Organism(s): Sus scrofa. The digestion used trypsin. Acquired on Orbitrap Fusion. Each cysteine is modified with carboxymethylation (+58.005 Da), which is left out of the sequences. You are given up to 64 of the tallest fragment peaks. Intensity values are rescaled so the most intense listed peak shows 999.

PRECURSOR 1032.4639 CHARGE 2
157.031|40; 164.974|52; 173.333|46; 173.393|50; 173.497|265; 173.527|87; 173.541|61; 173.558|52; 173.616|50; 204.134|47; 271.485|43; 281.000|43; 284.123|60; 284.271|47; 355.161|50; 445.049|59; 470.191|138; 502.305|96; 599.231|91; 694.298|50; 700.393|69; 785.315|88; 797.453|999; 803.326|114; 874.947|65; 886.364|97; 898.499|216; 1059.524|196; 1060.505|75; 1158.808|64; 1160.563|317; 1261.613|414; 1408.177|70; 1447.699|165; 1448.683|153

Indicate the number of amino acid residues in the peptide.
It contains 19 residues.

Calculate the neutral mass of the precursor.
2062.913 Da, from (m/z − 1.00728) × 2.

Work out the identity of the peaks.
204.134 -> y2 | 502.305 -> y5 | 700.393 -> y7 | 797.453 -> y8 | 898.499 -> y9 | 1059.524 -> y10 | 1160.563 -> y11 | 1261.613 -> y12 | 1447.699 -> y13 | 803.326 -> b7 | 284.123 -> b3-H2O | 355.161 -> b4-H2O | 470.191 -> b5-H2O | 599.231 -> b6-H2O | 785.315 -> b7-H2O | 886.364 -> b8-H2O

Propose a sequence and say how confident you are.
EATADEWTTCTPPTGLQGK (prob. 0.99)

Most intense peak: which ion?
The peak at m/z 797.453 is the ion y8, which here means the last 8 residues (PPTGLQGK), charge 1+.

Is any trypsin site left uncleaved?
Zero missed sites.